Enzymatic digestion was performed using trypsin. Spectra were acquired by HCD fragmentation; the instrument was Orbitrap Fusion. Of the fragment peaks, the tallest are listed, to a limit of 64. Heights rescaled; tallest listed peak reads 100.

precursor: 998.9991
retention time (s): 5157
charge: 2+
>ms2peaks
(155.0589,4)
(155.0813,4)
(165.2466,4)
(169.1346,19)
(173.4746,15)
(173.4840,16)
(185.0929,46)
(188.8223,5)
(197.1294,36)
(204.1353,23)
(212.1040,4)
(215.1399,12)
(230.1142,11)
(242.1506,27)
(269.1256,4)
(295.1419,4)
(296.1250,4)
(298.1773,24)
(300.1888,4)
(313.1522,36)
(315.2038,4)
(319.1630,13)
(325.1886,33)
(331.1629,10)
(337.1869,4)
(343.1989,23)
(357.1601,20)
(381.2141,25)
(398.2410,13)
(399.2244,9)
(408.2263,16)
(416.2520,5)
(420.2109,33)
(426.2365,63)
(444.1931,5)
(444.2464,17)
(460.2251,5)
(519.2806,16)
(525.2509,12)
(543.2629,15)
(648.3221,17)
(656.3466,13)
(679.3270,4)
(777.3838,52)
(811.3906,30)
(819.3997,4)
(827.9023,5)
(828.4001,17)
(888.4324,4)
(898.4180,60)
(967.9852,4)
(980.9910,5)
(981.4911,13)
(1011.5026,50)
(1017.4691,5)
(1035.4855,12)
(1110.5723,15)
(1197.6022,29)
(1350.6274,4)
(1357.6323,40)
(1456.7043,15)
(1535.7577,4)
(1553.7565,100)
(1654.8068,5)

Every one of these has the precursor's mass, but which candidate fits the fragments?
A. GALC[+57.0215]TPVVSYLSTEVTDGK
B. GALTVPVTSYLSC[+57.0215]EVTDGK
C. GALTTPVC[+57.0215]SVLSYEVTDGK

(C)
Ion types: b and y; matched: 6 for A, 9 for B and 20 for C.

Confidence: confident, 99%
Assignments:
- 1553.76: y14
- 426.24: b5-18
- 898.42: y8
- 777.38: y14^2
- 1011.50: y9
- 1357.63: y12
- 197.13: int(PV)
- 325.19: b4-18
- 420.21: y4
- 811.39: y7
- 1197.60: y11
- 242.15: b3
- 298.18: int(TPV)
- 343.20: b4
- 204.14: y2
- 357.16: int(PVC[+57.0215])
- 169.13: int(PV-28)
- 648.32: y6
- 444.25: b5
- 519.28: y5
- 1110.57: y10
- 1456.70: y13
- 543.26: int(PVC[+57.0215]SV)
- 656.35: int(PVC[+57.0215]SVL)
- 319.16: y3
- 215.14: int(LT)
- 399.22: int(TTPV)
- 444.19: int(PVC[+57.0215]S)
- 827.90: y15^2
- 460.23: int(C[+57.0215]SVL)
- 1654.81: y15
- 416.25: a5
- 315.20: a4
- 1535.76: y14-18
- 679.33: y12^2
- 819.40: y15-17^2